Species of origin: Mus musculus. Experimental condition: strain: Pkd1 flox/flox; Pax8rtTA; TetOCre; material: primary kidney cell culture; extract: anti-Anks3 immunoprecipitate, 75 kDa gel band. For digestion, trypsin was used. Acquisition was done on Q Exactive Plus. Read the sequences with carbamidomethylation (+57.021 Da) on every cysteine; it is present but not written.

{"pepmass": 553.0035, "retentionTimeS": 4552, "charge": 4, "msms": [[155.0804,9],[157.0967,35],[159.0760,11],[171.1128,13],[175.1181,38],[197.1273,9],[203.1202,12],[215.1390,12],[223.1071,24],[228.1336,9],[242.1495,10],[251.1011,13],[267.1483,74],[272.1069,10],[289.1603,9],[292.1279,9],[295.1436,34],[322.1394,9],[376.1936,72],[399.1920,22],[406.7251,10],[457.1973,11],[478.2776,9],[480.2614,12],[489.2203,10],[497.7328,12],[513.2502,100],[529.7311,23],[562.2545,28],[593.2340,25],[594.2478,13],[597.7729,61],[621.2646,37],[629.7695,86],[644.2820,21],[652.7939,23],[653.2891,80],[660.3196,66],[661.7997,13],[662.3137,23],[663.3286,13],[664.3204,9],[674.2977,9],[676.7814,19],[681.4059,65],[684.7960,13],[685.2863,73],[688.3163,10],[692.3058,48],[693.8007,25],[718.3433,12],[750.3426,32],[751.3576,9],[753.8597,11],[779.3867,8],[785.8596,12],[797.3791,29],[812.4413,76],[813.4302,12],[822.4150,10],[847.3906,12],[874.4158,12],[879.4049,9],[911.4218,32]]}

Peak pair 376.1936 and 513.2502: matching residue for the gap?
Observed 137.0566, residue mass 137.0589, matched to histidine (H).

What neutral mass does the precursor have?
Neutral mass = 4 × (m/z − 1.00728) = 2207.985 Da.

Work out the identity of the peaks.
y4 at 513.2502, y10^2+ at 629.7695, y11-NH3^2+ at 685.2863, y3 at 376.1936, y5 at 660.3196, y10-CH4SO^2+ at 597.7729, b7-H2O at 692.3058, y1 at 175.1181, b6-H2O at 621.2646, b2 at 157.0967, y7 at 911.4218, y12^2+ at 750.3426, y6 at 797.3791, y9-CH4SO^2+ at 562.2545, y11^2+ at 693.8007, int(SY-CO) at 223.1071, y8^2+ at 529.7311, y6^2+ at 399.1920, y9^2+ at 594.2478, int(SY) at 251.1011, y11-CH4SO^2+ at 661.7997, y11-H2O^2+ at 684.7960, y12-CH4SO^2+ at 718.3433, y8-CH4SO^2+ at 497.7328, y13^2+ at 785.8596, int(GT) at 159.0760, y13-CH4SO^2+ at 753.8597, int(LQ) at 242.1495, int(SYA) at 322.1394, y2 at 289.1603

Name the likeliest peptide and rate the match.
VGTMSYALQAEM[Oxidation]NHFHSNR
Chance of being right: 0.99

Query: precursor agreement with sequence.
The calculated value is m/z 553.0033, and the resulting error is +0.4 ppm.

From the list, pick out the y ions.
y1, y2, y3, y4, y5, y6, y7, y8, y9, y10, y11, y12 and y13.